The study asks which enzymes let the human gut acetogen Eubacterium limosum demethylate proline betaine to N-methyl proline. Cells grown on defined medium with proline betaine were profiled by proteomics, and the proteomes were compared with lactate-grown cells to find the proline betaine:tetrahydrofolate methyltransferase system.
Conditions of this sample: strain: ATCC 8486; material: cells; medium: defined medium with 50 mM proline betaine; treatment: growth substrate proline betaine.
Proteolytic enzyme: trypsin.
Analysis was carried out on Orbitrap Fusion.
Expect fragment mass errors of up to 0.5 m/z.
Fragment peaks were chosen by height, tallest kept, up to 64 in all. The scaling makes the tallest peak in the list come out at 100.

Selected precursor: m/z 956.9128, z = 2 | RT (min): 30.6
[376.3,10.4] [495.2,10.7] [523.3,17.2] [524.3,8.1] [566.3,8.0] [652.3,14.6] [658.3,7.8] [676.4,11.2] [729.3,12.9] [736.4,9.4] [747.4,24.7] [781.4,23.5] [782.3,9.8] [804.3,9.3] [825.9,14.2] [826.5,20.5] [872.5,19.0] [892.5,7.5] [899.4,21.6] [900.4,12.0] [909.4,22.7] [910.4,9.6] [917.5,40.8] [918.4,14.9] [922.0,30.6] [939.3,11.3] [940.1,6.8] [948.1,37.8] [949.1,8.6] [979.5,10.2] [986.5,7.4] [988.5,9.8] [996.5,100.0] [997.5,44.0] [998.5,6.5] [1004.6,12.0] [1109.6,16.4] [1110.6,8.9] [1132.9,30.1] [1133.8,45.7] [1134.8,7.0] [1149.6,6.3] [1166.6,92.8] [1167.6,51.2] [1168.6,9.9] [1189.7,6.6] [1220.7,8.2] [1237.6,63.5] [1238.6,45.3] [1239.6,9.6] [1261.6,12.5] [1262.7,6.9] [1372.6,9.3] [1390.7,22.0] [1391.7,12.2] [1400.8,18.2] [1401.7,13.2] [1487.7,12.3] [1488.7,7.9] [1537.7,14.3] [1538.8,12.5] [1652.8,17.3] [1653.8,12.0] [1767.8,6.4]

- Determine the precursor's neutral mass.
  Subtract 1.00728 from the m/z and multiply the result by 2: 1911.811 Da.

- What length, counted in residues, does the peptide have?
  It has 16 residues.

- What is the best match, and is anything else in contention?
  FDYSYAGLSQEEFDNK
Probability correct: 99%
Close rivals: -

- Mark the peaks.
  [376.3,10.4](y3) [495.2,10.7](b4-H2O) [523.3,17.2](y4) [524.3,8.1](y4 isotope) [566.3,8.0](?) [652.3,14.6](y5) [658.3,7.8](b5-H2O) [676.4,11.2](b5) [729.3,12.9](b6-H2O) [736.4,9.4](?) [747.4,24.7](b6) [781.4,23.5](y6) [782.3,9.8](y6 isotope) [804.3,9.3](b7) [825.9,14.2](y14 2+) [826.5,20.5](?) [872.5,19.0](?) [892.5,7.5](y7-NH3) [899.4,21.6](b8-H2O) [900.4,12.0](b8-H2O isotope) [909.4,22.7](y7) [910.4,9.6](y7 isotope) [917.5,40.8](b8) [918.4,14.9](b8 isotope) [922.0,30.6](?) [939.3,11.3](?) [940.1,6.8](?) [948.1,37.8](parent-H2O 2+) [949.1,8.6](?) [979.5,10.2](y8-NH3) [986.5,7.4](b9-H2O) [988.5,9.8](?) [996.5,100.0](y8) [997.5,44.0](y8 isotope) [998.5,6.5](?) [1004.6,12.0](b9) [1109.6,16.4](y9) [1110.6,8.9](y9 isotope) [1132.9,30.1](?) [1133.8,45.7](?) [1134.8,7.0](?) [1149.6,6.3](y10-NH3) [1166.6,92.8](y10) [1167.6,51.2](y10 isotope) [1168.6,9.9](?) [1189.7,6.6](?) [1220.7,8.2](y11-NH3) [1237.6,63.5](y11) [1238.6,45.3](y11 isotope) [1239.6,9.6](?) [1261.6,12.5](b11) [1262.7,6.9](b11 isotope) [1372.6,9.3](b12-H2O) [1390.7,22.0](b12) [1391.7,12.2](b12 isotope) [1400.8,18.2](y12) [1401.7,13.2](y12 isotope) [1487.7,12.3](y13) [1488.7,7.9](y13 isotope) [1537.7,14.3](b13) [1538.8,12.5](b13 isotope) [1652.8,17.3](b14) [1653.8,12.0](b14 isotope) [1767.8,6.4](?)

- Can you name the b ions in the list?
  b5, b6, b7, b8, b9, b11, b12, b13 and b14.

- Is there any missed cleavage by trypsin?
  Missed sites: 0.